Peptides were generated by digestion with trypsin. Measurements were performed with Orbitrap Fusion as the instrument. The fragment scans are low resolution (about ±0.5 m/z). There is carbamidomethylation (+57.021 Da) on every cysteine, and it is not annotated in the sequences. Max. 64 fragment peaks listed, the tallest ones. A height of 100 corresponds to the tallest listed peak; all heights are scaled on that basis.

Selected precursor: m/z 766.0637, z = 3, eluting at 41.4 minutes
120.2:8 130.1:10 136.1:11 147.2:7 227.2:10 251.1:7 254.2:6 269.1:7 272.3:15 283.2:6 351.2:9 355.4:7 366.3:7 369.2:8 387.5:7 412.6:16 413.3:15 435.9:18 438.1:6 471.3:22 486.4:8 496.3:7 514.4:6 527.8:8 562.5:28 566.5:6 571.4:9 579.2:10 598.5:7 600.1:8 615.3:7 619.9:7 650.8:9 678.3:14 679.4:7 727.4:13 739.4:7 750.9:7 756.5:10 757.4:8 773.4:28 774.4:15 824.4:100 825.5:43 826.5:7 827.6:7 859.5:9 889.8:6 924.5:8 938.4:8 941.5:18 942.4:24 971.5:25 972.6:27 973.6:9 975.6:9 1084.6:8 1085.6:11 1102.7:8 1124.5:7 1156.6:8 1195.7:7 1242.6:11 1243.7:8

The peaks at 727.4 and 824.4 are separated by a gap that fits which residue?
The step is 97.0; proline (P) has residue mass 97.1 and matches it.

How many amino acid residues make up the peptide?
Residue count: 21.

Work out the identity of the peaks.
- 147.2: y1 +K
- 727.4: y6
- 824.4: y7 +P
- 412.6: y7++
- 971.5: y8 +F
- 486.4: y8++
- 1084.6: y9 +L
- 1242.6: y11 +SA
- 678.3: y12++ +I
- 269.1: b3 +NPG
- 496.3: b5 +NL
- 773.4: b7 +NY
- 435.9: b8++ +P
- 941.5: b9 +A
- 527.8: b10++ +I
- 571.4: b11++ +S
- 130.1: y1-NH3
- 251.1: b3-H2O
- 924.5: b9-NH3
- 1124.5: b11-NH3
- 562.5: b11-H2O++
- 120.2: imm(F)
- 136.1: imm(Y)
- 774.4: b7 isotope
- 825.5: y7 isotope
- 1243.7: y11 isotope

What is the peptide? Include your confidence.
NPGNLNYPAISALFPENTHVK
Chance of being right: 99%

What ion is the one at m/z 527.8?
The identity of the m/z 527.8 peak is b10++: the first 10 residues (NPGNLNYPAI), charge 2+.

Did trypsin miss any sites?
Missed sites: 0.

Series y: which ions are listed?
y1, y6, y7, y8, y9, y11 and y12.

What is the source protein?
Subtilisin-like protease SBT1.3 (SBT1.3, Q9FLI4), residues 673 to 693; it is shared, with other genes numbering 2.